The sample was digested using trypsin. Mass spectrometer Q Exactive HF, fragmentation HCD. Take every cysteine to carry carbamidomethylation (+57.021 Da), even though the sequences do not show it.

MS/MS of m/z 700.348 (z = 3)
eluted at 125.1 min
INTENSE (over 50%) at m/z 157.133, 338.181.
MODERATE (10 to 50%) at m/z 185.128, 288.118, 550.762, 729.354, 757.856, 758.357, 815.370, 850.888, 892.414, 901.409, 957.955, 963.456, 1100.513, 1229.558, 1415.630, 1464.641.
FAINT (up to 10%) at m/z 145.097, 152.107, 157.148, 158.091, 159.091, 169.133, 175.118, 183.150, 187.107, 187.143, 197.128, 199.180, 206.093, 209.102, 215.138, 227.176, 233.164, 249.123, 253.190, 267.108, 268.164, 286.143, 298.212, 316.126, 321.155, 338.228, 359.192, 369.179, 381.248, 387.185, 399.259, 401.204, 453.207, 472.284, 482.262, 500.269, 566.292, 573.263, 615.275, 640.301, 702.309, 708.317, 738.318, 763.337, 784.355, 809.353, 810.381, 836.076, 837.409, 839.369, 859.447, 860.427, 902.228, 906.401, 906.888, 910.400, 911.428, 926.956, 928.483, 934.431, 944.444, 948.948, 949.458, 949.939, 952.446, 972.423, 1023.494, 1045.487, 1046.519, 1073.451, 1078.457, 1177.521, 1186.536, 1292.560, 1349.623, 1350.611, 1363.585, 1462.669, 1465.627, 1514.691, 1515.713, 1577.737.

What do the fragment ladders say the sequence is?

Since the precursor at m/z 700.348 has charge 3+, its neutral mass is 2098.022 Da.

The y ladder begins at 19.018 (water plus a proton) and is read from the C-terminus:
y1 175.118: +156.100 = R
y2 338.181: +163.063 = Y
y3 453.207: +115.026 = D
y4 566.292: +113.085 = L/I
y5 729.354: +163.062 = Y
y6 892.414: +163.060 = Y
y7 963.456: +71.042 = A
y8 1100.513: +137.057 = H
y9 1229.558: +129.045 = E
y10 1415.630: +186.072 = W
y11 1514.691: +99.061 = V
Subtracting the last y ion from MH+: 584.34 = a stretch that the mass alone does not identify

Stepping through the b ions from the N-terminus, beginning from a proton (1.007):
b2 185.128: +184.121 = a gap that could be A + L/I
b3 298.212: +113.084 = L/I
b4 399.259: +101.047 = T

b 399.259 plus y 1514.691 differs from the neutral mass plus two protons by 186.09 = a gap that could be W, or S + V

Sequence with mass gaps: (184.121 Da)LT(186.09 Da)VWEHAYYLDYR. L is written for L/I.

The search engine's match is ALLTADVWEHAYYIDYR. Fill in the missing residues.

184.121 Da is AL, whose residues add up to 184.121.
186.09 Da is AD, whose residues add up to 186.064.
Calculated mass 2098.016 Da; observed 2098.022 Da.

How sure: high, 99%
Fragment annotation:
y1: 175.12
y2: 338.18
y3: 453.21
y4: 566.29
y5: 729.35
y6: 892.41
y7: 963.46
y8: 1100.51
y8^2+: 550.76
y9: 1229.56
y9^2+: 615.28
y10: 1415.63
y10^2+: 708.32
y11: 1514.69
y11^2+: 757.86
y12^2+: 815.37
y13^2+: 850.89
y14^2+: 901.41
y15^2+: 957.96
b2: 185.13
b3: 298.21
b4: 399.26
y1-NH3: 158.09
y2-NH3: 321.16
y15-H2O^2+: 948.95
b4-H2O: 381.25
b13-H2O: 1515.71
b13-H2O^2+: 758.36
a2: 157.13
internal-LT-CO: 187.14
internal-LT-H2O: 197.13
internal-LL-CO: 199.18
internal-HA: 209.10
internal-LT: 215.14
internal-LL: 227.18
internal-EH: 267.11
internal-TAD: 288.12
internal-WE: 316.13
internal-TADV: 387.19
internal-LTAD: 401.20
imm(W): 159.09